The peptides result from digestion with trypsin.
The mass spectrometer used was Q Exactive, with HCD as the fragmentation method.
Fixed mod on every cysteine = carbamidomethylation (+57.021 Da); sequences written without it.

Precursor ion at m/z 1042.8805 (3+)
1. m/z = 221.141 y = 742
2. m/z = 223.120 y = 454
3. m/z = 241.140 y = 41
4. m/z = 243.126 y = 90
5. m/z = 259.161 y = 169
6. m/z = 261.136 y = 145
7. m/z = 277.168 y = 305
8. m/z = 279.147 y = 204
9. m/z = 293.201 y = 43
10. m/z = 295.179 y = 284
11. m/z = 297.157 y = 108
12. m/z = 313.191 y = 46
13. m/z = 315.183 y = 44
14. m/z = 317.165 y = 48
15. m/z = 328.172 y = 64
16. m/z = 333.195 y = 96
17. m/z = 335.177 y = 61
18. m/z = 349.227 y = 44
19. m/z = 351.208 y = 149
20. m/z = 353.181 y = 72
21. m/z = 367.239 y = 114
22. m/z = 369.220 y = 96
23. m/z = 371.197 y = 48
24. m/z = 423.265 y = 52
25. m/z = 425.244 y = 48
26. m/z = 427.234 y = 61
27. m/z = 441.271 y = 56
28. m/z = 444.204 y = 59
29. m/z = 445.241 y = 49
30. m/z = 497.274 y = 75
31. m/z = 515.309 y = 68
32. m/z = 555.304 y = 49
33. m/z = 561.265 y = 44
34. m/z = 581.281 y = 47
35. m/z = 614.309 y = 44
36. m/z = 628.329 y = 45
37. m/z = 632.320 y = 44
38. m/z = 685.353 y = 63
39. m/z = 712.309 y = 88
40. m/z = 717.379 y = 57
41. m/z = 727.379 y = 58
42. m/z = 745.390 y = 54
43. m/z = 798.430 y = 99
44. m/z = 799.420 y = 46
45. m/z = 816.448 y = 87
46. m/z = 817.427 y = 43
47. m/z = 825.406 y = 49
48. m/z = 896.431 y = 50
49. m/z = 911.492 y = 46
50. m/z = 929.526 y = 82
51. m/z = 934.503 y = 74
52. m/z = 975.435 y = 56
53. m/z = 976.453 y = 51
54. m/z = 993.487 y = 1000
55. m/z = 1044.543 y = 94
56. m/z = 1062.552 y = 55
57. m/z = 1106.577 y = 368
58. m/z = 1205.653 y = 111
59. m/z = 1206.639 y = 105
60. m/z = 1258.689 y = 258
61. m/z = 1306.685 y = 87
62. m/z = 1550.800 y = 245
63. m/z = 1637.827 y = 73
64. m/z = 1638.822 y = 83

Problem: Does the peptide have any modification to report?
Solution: No, there is none to report.

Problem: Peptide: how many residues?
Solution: The peptide has 28 residues.

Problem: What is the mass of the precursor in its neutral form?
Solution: 3125.620 Da [(m/z − 1.00728) × 3].

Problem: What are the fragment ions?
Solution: 712.309 is y_5; 825.406 is y_6 +L; 896.431 is y_7 +A; 993.487 is y_8 +P; 1106.577 is y_9 +L; 1205.653 is y_10 +V; 1306.685 is y_11 +T; 727.379 is y_12^2 +F; 1550.800 is y_13 +P; 1637.827 is y_14 +S; 561.265 is b_5; 632.320 is b_6 +A; 745.390 is b_7 +I; 929.526 is b_9 +AI; 976.453 is y_8-NH3; 614.309 is b_6-H2O; 798.430 is b_8-H2O; 911.492 is b_9-H2O; 1638.822 is y_14+i

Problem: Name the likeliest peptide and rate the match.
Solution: VCTTVAIAIVAETCSPFTVLPALMNEYR - 99%

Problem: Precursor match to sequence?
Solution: Error in ppm: +19.1 (calculated m/z 1042.8606).